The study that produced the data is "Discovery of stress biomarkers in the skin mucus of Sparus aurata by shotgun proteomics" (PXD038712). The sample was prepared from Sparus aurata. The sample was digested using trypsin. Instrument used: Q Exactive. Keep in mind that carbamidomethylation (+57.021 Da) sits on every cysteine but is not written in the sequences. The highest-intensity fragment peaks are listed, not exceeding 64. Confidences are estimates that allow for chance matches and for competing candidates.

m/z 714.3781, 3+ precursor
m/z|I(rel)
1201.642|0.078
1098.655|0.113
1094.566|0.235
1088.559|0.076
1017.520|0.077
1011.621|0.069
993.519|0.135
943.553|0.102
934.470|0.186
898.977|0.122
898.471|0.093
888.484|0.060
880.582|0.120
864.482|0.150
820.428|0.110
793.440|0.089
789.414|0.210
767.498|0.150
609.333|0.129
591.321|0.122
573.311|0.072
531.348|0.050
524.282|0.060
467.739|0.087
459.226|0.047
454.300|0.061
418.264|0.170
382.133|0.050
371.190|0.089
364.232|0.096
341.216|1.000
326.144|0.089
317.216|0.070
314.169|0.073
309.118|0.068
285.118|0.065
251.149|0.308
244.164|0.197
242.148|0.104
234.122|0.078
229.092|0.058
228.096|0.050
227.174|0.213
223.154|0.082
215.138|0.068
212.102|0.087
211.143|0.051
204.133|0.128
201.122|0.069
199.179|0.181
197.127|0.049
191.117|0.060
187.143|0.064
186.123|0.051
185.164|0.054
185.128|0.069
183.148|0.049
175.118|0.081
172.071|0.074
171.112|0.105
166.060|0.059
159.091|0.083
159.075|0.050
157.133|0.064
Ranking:
* LHLGSTPNNLTEADFITLGK, firm
Mods: none
Calculated monoisotopic mass: 2140.1164 Da
Intensity explained: 34%
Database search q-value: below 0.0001
Protein: vesicle-fusing ATPase (LOC115590864, A0A671UP72)
Protein positions: 371-390
Taxon: Sparus aurata
Measured neutral mass: 2140.112 Da
Assignments:
b2 251.149
y10 1094.566
b9 934.470
y4 418.264
y8 864.482
y9 993.519
b6 609.333
y2 204.133
b6-H2O 591.321
b8 820.428
b3 364.232
internal PNN 326.144
y7 793.440
b9(2+) 467.739
a2 223.154
y3 317.216
y4-NH3(2+) 201.122
b10(2+) 524.282
y2-H2O 186.123
y5 531.348
b9-NH3(2+) 459.226